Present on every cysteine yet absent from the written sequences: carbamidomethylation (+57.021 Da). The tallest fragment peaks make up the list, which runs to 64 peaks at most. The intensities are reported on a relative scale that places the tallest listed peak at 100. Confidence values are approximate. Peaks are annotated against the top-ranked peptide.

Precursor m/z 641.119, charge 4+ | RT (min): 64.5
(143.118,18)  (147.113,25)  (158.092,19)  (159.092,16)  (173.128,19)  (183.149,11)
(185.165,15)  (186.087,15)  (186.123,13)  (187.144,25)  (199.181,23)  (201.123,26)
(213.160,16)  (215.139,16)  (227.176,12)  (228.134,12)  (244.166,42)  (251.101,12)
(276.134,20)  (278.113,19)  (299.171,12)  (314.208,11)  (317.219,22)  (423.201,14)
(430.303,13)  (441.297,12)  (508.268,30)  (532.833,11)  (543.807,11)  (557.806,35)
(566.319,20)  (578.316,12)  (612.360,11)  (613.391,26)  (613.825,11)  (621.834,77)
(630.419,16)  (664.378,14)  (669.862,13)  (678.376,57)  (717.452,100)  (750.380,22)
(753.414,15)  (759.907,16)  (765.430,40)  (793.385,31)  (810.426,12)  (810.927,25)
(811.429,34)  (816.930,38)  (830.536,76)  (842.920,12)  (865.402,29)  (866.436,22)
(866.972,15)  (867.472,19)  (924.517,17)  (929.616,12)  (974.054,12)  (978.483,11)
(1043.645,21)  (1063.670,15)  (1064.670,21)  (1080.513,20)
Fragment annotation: 147.11: y1 +K | 317.22: y3 +GL | 430.30: y4 +L | 630.42: y6 +SI | 717.45: y7 +S | 830.54: y8 +I | 1043.65: y10 +NV | 441.30: b4 | 508.27: b9^2+ | 557.81: b10^2+ +V | 621.83: b11^2+ +Q | 678.38: b12^2+ +I | 759.91: b13^2+ +Y | 816.93: b14^2+ +N | 613.39: y6-NH3 | 669.86: b12-NH3^2+ | 173.13: IS-CO internal | 185.17: VI-CO internal | 199.18: IL-CO internal | 201.12: IS internal | 213.16: VI internal | 227.18: IL internal | 228.13: VQ internal | 278.11: YN internal | 314.21: SIL internal
Ranked matches:
* GRKVPSFENVQIYNVISSILGLK [very strong]
Modified residues: none
Molecular formula: C117H193N31O33
Intensity explained: 51%
Backbone bonds with an ion: 13 of 22
Observed mass: 2560.447 Da
Residues the ladder does not order: G1-V4, P5-N9, S18-I19, G21-L22

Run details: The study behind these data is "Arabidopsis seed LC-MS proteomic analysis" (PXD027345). The sample comes from Arabidopsis thaliana. Recorded for this sample: strain: Columbia-0; material: germinating seeds; genotype: wild type; extract: total protein, chloroform/methanol precipitation, tryptic digest. Proteins were cut into peptides with trypsin. Instrument: Q Exactive HF, HCD.